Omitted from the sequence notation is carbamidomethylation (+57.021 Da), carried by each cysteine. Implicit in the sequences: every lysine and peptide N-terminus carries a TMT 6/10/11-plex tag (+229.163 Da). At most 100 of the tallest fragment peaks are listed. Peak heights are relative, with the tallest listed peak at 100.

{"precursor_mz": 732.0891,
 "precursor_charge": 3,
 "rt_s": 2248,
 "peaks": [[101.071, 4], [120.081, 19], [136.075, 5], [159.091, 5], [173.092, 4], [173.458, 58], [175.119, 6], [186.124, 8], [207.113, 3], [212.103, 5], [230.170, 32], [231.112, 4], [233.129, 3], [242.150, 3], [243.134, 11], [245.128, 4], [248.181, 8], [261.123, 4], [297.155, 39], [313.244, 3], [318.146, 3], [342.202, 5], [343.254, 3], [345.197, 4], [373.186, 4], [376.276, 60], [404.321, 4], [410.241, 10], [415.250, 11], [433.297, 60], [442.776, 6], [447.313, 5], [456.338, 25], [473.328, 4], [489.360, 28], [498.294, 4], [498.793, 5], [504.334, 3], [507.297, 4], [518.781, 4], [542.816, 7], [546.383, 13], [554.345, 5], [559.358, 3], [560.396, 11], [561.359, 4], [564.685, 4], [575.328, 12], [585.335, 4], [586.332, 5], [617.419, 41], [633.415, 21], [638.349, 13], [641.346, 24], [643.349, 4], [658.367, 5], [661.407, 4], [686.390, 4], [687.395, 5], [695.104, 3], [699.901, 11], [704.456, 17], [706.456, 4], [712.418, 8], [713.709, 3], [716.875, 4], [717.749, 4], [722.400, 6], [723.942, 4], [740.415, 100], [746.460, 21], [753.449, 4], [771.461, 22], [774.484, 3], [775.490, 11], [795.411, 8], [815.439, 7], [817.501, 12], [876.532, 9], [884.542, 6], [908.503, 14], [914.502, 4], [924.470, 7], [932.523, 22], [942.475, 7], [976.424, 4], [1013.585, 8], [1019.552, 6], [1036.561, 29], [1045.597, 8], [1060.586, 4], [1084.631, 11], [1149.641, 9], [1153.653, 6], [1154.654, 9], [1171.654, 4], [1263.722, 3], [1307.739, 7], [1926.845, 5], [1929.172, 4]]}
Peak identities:
  101.071 Imm-Q
  230.170 tag ion
  242.150 internal GAI
  297.155 internal PAQ
  342.202 internal LLD
  376.276 y1
  410.241 internal PAQL
  415.250 b2
  489.360 y2
  560.396 y3
  617.419 y4
  638.349 internal PAQLLD
  641.346 b4
  712.418 a5
  722.400 b5-H2O
  740.415 b5
  746.460 y5
  817.501 y6
  908.503 b7
  932.523 y7
  1036.561 b8
  1149.641 b9
Match: GQPEVPAQLLDAEGAIK, 0.99
PTMs: only the fixed ones | Molecular formula: C92[13C]8H166N22[15N]2O30 | Theoretical neutral mass: 2193.2411 Da | Mass error: +2.0 ppm | Bond coverage: 13 of 16 | Source protein: Calcium-binding tyrosine phosphorylation-regulated protein (CABYR, O75952) | Protein positions: 394-410 | Species: Homo sapiens | Measured neutral mass: 2193.245 Da | Residues whose order the peaks leave open: G1-Q2, P3-E4, P6-A7

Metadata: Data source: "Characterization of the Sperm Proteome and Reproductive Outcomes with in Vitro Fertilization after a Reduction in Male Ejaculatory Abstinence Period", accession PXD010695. The sample was sourced from Homo sapiens. Sample conditions: material: sperm from semen; clinical group: normal. Peptides were generated by digestion with trypsin. Tandem mass spectra were obtained on Orbitrap Fusion by means of HCD fragmentation.